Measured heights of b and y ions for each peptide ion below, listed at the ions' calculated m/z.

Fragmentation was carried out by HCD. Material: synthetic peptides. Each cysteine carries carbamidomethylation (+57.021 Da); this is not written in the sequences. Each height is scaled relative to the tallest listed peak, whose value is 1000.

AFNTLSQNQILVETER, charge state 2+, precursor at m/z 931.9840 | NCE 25
333.156 100 (b(3))
405.209 270 (y(3))
434.203 118 (b(4))
534.252 885 (y(4))
547.287 320 (b(5))
633.320 337 (y(5))
634.320 103 (b(6))
746.404 447 (y(6))
822.931 138 (y(14) 2+)
859.488 331 (y(7))
987.547 165 (y(8))
1101.590 436 (y(9))
1230.648 292 (b(11))
1316.680 1000 (y(11))

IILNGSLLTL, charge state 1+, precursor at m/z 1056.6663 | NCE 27
227.175 253 (b(2))
233.150 58 (y(2))
340.259 189 (b(3))
346.234 42 (y(3))
459.318 34 (y(4))
511.324 123 (b(5))
598.356 1000 (b(6))
603.371 48 (y(6))
711.440 837 (b(7))
717.414 98 (y(7))
824.524 318 (b(8))
830.498 167 (y(8))
925.572 231 (b(9))

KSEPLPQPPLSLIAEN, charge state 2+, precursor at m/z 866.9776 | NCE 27
133.061 267 (y(1))
216.134 20 (b(2))
262.103 267 (y(2))
333.140 364 (y(3))
345.177 126 (b(3))
442.230 18 (b(4))
446.225 141 (y(4))
544.311 43 (b(10) 2+)
555.314 604 (b(5))
559.309 34 (y(5))
587.827 133 (b(11) 2+)
644.369 514 (b(12) 2+)
646.341 40 (y(6))
700.911 562 (b(13) 2+)
736.430 607 (b(14) 2+)
780.425 1000 (b(7))
800.951 498 (b(15) 2+)
856.477 56 (y(8))
877.478 70 (b(8))
953.530 894 (y(9))
1081.589 14 (y(10))
1087.615 133 (b(10))
1174.647 101 (b(11))
1178.642 238 (y(11))
1287.731 304 (b(12))
1388.778 38 (y(13))
1400.815 330 (b(13))
1471.852 140 (b(14))

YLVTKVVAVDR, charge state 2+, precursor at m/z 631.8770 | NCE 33
175.119 306 (y(1))
277.155 1000 (b(2))
290.146 35 (y(2))
376.223 133 (b(3))
389.214 53 (y(3))
393.745 139 (y(7) 2+)
444.269 169 (y(8) 2+)
460.251 211 (y(4))
477.271 72 (b(4))
493.803 260 (y(9) 2+)
550.345 166 (y(10) 2+)
559.320 502 (y(5))
605.366 24 (b(5))
658.388 687 (y(6))
704.434 63 (b(6))
786.483 327 (y(7))
803.503 15 (b(7))
874.540 9 (b(8))
887.531 637 (y(8))
973.608 5 (b(9))
986.599 368 (y(9))
1088.635 6 (b(10))
1099.683 22 (y(10))

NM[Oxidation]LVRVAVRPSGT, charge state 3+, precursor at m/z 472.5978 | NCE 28
120.066 41 (y(1))
177.087 12 (y(2))
262.086 203 (b(2))
308.674 5 (y(6) 2+)
315.673 55 (b(5) 2+)
361.172 33 (y(4))
365.207 26 (b(6) 2+)
375.170 32 (b(3))
400.726 19 (b(7) 2+)
471.778 179 (y(9) 2+)
474.238 7 (b(4))
517.273 52 (y(5))
521.312 639 (y(10) 2+)
528.311 10 (b(9) 2+)
577.854 1000 (y(11) 2+)
616.341 180 (y(6))
620.353 21 (b(11) 2+)
630.339 14 (b(5))
648.864 23 (b(12) 2+)
651.372 247 (y(12) 2+)
687.378 71 (y(7))
786.447 28 (y(8))

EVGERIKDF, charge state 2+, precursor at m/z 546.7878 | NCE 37
166.086 300 (y(1))
229.118 65 (b(2))
281.113 144 (y(2))
286.140 22 (b(3))
286.145 22 (b(5) 2+)
406.735 19 (b(7) 2+)
409.208 57 (y(3))
432.732 44 (y(7) 2+)
464.248 104 (b(8) 2+)
482.267 79 (y(8) 2+)
522.292 19 (y(4))
571.283 73 (b(5))
678.393 77 (y(5))
684.367 68 (b(6))
807.436 57 (y(6))
812.462 143 (b(7))
864.457 1000 (y(7))
927.489 138 (b(8))
963.526 99 (y(8))

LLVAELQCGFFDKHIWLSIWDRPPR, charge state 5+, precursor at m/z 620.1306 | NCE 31
175.119 230 (y(1))
227.175 1000 (b(2))
263.166 413 (y(4) 2+)
369.224 150 (y(3))
525.326 142 (y(4))
525.956 129 (y(12) 3+)
526.324 120 (b(5))
568.655 254 (y(13) 3+)
570.320 97 (y(9) 2+)
656.020 156 (y(15) 3+)
663.359 736 (y(10) 2+)
705.043 136 (y(16) 3+)
719.901 358 (y(11) 2+)
724.050 358 (y(17) 3+)
777.393 771 (y(18) 3+)
788.431 236 (y(12) 2+)
820.079 123 (y(19) 3+)
852.478 497 (y(13) 2+)
857.774 289 (y(20) 3+)
858.107 450 (b(21) 3+)
900.788 190 (y(21) 3+)
909.992 99 (y(14) 2+)
924.467 194 (y(22) 3+)
983.526 183 (y(15) 2+)
984.518 107 (b(9))
1026.548 107 (y(8))
1085.571 247 (y(17) 2+)
1165.586 203 (y(18) 2+)

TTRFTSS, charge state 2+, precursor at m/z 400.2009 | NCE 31
106.050 1000 (y(1))
193.082 519 (y(2))
203.103 157 (b(2))
359.204 386 (b(3))
506.272 198 (b(4))
597.299 388 (y(5))
607.320 599 (b(5))
694.352 361 (b(6))
698.347 365 (y(6))

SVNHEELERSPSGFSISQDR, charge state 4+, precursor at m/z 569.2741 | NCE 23
175.119 29 (y(1))
187.108 30 (b(2))
253.122 101 (y(4) 2+)
290.146 39 (y(2))
309.664 101 (y(5) 2+)
353.180 91 (y(6) 2+)
418.204 147 (y(3))
426.714 24 (y(7) 2+)
505.237 1000 (y(4))
523.915 14 (b(14) 3+)
552.925 139 (b(15) 3+)
569.948 303 (y(15) 3+)
591.281 20 (b(10) 2+)
618.321 213 (y(5))
619.631 37 (b(17) 3+)
683.323 48 (b(12) 2+)
705.353 162 (y(6))
711.834 410 (b(13) 2+)
785.368 370 (b(14) 2+)
828.884 444 (b(15) 2+)
885.426 40 (b(16) 2+)